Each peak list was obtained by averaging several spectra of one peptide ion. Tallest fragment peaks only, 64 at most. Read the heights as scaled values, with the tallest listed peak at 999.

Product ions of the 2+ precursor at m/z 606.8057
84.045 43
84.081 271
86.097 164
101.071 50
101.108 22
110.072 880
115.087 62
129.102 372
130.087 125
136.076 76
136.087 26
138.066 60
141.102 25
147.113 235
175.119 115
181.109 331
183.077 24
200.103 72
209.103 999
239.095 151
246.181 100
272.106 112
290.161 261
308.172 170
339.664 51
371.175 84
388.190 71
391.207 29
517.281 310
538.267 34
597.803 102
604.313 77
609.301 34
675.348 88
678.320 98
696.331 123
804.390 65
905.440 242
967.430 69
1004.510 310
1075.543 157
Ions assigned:
b2 209.103
imm. H 110.072
y1-H2O 129.102
a2 181.109
y4 517.281
y9 1004.510
imm. K-NH3 84.081
b3-H2O 290.161
y8 905.440
y1 147.113
b3 308.172
y10 1075.543
y1-NH3 130.087
b7 696.331
internal-PM(carb) 272.106
precursor-H2O 2+ 597.803
y2 246.181
b7-H2O 678.320
y6 675.348
internal-PM(carb)V 371.175
y5 604.313
b8-H2O 2+ 388.190
b9 967.430
y7 804.390
b7-H2O 2+ 339.664
imm. E-H2O 84.045
b6 609.301
b5 538.267
b4-H2O 391.207
imm. K 101.108
Match: HAVTEASPM(carb)VK (prob. 99%)
Modified residues: carbamylation on M9
Calculated mass: 1211.5969 Da
Bonds covered: 9 of 10
Protein: Small ribosomal subunit protein bS6 (rpsF, P02358)
Location: 94-104
Protein's organism: Escherichia coli

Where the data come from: Derived from Escherichia coli. Fragmentation by HCD.